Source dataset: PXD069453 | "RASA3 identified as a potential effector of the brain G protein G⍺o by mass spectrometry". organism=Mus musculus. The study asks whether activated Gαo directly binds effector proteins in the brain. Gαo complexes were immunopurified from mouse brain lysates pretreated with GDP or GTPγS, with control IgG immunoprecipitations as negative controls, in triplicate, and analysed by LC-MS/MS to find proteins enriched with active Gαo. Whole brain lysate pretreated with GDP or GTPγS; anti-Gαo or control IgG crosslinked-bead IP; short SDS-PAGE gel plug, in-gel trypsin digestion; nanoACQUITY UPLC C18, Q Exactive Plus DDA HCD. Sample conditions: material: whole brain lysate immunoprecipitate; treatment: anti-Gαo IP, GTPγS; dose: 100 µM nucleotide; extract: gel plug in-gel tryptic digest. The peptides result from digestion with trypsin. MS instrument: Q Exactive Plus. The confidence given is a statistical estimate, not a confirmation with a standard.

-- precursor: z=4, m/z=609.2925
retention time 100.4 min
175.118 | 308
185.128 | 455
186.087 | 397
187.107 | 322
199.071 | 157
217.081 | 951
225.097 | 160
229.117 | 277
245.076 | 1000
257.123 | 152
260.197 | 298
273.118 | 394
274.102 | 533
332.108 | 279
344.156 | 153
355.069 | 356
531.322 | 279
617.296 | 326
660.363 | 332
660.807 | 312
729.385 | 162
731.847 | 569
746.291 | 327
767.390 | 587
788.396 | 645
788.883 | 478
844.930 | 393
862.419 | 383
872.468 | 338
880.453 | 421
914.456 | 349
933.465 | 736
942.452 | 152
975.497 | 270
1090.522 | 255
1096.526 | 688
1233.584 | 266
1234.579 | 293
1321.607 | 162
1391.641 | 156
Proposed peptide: SADESGQALLAASHYASDEVREK [very strong]
PTMs: none | Molecular formula: C101H160N30O40 | Monoisotopic mass: 2433.1408 Da | Share of listed intensity explained: 74% | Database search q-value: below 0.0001 | Source protein: Spectrin alpha chain, non-erythrocytic 1 (Sptan1, P16546) | Neutral mass: 2433.141 Da
Labelled peaks:
m/z 185.128: internal AL
m/z 186.087: internal GQ
m/z 199.071: internal ES-18
m/z 217.081: internal ES
m/z 225.097: internal SH
m/z 229.117: internal EV
m/z 245.076: internal DE
m/z 257.123: internal GQA
m/z 273.118: internal SGQ
m/z 274.102: b(3)
m/z 332.108: internal DES
m/z 344.156: internal SGQA
m/z 531.322: y(4)
m/z 617.296: y(10)^2+
m/z 660.363: y(5)
m/z 660.807: y(11)^2+
m/z 731.847: y(13)^2+
m/z 746.291: b(8)
m/z 788.396: y(14)^2+
m/z 844.930: y(15)^2+
m/z 862.419: y(7)
m/z 880.453: y(16)^2+
m/z 933.465: y(8)
m/z 1096.526: y(9)
m/z 1233.584: y(10)
m/z 1234.579: y(10) isotope
m/z 1321.607: b(14)-17
m/z 1391.641: y(12)